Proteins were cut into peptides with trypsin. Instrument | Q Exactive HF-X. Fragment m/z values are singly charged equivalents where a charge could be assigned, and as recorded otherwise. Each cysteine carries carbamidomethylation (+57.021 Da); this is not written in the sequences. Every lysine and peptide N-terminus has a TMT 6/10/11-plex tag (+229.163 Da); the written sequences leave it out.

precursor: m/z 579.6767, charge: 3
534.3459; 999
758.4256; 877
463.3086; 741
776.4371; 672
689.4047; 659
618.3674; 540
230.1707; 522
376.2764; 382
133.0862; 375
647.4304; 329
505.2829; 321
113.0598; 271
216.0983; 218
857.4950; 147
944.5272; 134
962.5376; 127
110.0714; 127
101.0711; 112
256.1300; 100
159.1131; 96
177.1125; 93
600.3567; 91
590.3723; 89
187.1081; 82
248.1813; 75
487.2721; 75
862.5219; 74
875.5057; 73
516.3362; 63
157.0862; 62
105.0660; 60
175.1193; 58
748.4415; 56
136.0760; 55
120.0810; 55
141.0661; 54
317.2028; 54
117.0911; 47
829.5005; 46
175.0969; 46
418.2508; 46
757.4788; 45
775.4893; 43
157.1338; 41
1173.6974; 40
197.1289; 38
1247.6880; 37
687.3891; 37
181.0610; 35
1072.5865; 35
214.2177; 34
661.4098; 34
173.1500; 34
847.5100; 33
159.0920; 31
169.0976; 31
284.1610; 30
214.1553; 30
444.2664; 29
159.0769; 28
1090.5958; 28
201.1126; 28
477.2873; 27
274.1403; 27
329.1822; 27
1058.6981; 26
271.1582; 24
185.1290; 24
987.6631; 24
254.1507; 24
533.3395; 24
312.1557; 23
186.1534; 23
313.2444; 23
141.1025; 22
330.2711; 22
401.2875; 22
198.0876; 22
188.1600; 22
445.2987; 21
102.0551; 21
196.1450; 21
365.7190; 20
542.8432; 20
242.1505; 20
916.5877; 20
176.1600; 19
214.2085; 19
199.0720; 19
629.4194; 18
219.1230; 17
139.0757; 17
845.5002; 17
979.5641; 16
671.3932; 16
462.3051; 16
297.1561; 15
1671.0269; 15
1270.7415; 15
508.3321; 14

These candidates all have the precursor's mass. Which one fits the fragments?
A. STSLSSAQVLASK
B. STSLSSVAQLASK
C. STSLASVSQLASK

Answer: C, STSLASVSQLASK.

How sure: secure
Fragment ions: 376.28 (y1 +K); 463.31 (y2 +S); 534.35 (y3 +A); 647.43 (y4 +L); 775.49 (y5 +Q); 862.52 (y6 +S); 317.20 (b1 +S); 418.25 (b2 +T); 505.28 (b3 +S); 618.37 (b4 +L); 689.40 (b5 +A); 776.44 (b6 +S); 875.51 (b7 +V); 962.54 (b8 +S); 1090.60 (b9 +Q); 445.30 (y2-H2O); 516.34 (y3-H2O); 629.42 (y4-H2O); 757.48 (y5-H2O); 845.50 (y6-NH3); 487.27 (b3-H2O); 600.36 (b4-H2O); 671.39 (b5-H2O); 758.43 (b6-H2O); 857.50 (b7-H2O); 944.53 (b8-H2O); 1072.59 (b9-H2O); 477.29 (a3); 590.37 (a4); 661.41 (a5); 748.44 (a6); 847.51 (a7); 141.07 (internal AS-H2O); 157.13 (internal LA-CO); 159.08 (internal AS); 159.11 (internal SV-CO); 169.10 (internal SV-H2O); 185.13 (internal LA); 187.11 (internal SV); 198.09 (internal SQ-H2O); 214.16 (internal QL-CO); 216.10 (internal SQ); 242.15 (internal QL); 256.13 (internal SVS-H2O); 274.14 (internal SVS); 329.18 (internal SQL); 101.07 (immonium Q); 230.17 (tag ion)